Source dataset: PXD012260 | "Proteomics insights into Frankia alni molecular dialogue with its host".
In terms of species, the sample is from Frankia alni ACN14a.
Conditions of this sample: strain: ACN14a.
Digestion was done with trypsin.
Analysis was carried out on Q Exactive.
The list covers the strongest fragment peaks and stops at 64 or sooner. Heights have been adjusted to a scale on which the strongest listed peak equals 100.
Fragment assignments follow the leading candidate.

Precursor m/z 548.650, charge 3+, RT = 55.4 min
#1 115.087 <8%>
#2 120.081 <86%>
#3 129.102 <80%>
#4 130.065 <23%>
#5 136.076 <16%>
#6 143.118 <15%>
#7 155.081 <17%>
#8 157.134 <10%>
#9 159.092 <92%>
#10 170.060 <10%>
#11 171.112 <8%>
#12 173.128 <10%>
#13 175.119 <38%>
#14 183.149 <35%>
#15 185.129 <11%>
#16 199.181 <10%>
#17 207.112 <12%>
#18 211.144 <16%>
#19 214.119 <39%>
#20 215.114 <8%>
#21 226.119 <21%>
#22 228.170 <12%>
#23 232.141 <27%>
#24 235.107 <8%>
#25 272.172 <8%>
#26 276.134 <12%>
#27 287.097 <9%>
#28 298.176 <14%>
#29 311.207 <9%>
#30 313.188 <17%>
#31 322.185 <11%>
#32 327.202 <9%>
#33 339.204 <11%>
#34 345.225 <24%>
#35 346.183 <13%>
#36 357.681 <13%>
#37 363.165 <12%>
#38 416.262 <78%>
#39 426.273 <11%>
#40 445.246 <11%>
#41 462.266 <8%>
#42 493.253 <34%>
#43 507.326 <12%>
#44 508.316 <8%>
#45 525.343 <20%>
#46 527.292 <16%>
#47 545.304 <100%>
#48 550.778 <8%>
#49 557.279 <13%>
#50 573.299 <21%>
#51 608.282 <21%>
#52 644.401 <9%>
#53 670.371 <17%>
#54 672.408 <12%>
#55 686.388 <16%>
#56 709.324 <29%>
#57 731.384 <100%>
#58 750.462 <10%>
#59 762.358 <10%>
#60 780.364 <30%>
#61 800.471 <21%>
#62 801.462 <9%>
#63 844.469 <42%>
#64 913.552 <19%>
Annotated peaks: y5 = 545.304, y6 = 731.384, imm W = 159.092, imm F = 120.081, y4 = 416.262, y7 = 844.469, y1 = 175.119, y2 = 232.141, y3 = 345.225, b7 = 800.471, b5 = 525.343, b8 = 913.552, b2-NH3 = 211.144, internal PISFQL = 686.388, y5-H2O = 527.292, internal LG-CO = 143.118, internal PIS = 298.176, y6-NH3++ = 357.681, b6 = 672.408, internal SF-CO = 207.112, internal FQ = 276.134, b5-H2O = 507.326, b2 = 228.170, internal SFQ = 363.165, internal PISF = 445.246, internal AL = 185.129, internal AL-CO = 157.134, y2-NH3 = 215.114, internal SF = 235.107, b5-NH3 = 508.316, internal LG = 171.112
Best hit: KVPISFQLWEALGR
How sure: fairly confident, 90%
Alternatives: none
Mods: none | Elemental formula: C78H122N20O19 | Calculated monoisotopic mass: 1642.9195 Da | Cleavages seen: 10 of 13 | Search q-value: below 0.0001 | Protein's organism: Frankia alni | Observed mass: 1642.928 Da | Order taken from the database: K1-V2, P3-S5
Probable second peptide in the scan: VNVLVPGAIATDFGGGR, charge 3, m/z 548.30; its peaks: b2 = 214.119, b3 = 313.188, y4 = 346.183, b4 = 426.273, y5 = 493.253, y6 = 608.282, y7 = 709.324, y8 = 780.364